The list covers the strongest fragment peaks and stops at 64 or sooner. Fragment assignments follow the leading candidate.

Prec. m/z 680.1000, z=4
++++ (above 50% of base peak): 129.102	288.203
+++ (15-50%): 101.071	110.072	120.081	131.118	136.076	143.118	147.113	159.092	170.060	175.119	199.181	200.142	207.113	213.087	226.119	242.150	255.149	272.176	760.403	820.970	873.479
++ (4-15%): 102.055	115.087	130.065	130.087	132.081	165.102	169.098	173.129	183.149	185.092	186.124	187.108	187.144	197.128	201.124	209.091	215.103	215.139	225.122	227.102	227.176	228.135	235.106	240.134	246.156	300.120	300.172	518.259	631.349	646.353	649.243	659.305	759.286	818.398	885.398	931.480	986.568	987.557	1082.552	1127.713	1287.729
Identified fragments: 288.203 (y2) | 272.176 (a2) | 159.092 (immonium W) | 136.076 (immonium Y) | 175.119 (y1) | 101.071 (immonium Q) | 873.479 (y7) | 760.403 (y6) | 820.970 (y14^2) | 300.172 (b2) | 1287.729 (y11) | 649.243 (int PDSYAD) | 986.568 (y8) | 300.120 (int PDS) | 646.353 (y5) | 518.259 (y4)
ID: WLQ[Deamidated]PDSYADPQKTSLILNKDDIR (0.80) or WLQPDSYADPQKTSLILNKDDIR at M+1 (0.05) or something else (0.15)
The 1 Da shift has two readings: isotope or deamidation.
Protein match: E3 ubiquitin-protein ligase MYCBP2 (MYCBP2, O75592)
Position in protein: 2258-2280
Species: Homo sapiens
Observed mass: 2716.371 Da

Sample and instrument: Organism: Homo sapiens. Conditions of this sample: material: peripheral blood mononuclear cells; treatment: untreated control; extract: nuclear proteins; method: Q Exactive LC-MS/MS. Proteolytic enzyme: trypsin. Tandem mass spectra were obtained by HCD.